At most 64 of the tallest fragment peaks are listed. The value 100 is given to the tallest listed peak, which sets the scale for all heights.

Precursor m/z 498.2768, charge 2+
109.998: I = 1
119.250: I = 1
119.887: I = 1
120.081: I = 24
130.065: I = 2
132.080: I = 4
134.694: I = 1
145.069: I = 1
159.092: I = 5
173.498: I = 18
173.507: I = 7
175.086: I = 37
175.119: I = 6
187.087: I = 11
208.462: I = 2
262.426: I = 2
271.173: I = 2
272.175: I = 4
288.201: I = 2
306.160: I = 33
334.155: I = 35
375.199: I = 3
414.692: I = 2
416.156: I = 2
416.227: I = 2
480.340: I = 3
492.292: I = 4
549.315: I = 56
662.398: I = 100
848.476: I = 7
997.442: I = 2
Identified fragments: y6 at 662.398; y5 at 549.315; b2 at 334.155; a2 at 306.160; immonium F at 120.081; y7 at 848.476; y1 at 175.119; immonium W at 159.092; y4 at 492.292; int. IGGF at 375.199; y2 at 288.201; y2-NH3 at 271.173; y7-NH3^2+ at 416.227
Putative IDs:
1) FWIGGFIR - 0.99
PTMs: none
Calculated mass: 994.5389 Da
Precursor error: +0.2 ppm
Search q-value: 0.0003
Neutral mass: 994.539 Da

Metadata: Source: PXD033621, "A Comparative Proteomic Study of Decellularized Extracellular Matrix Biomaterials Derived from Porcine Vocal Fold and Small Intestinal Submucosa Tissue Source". The sample was prepared from Sus scrofa. Recorded for this sample: material: small intestinal submucosa; treatment: decellularized (commercial). The protease here was trypsin. The mass spectrometer used for acquisition was Orbitrap Fusion.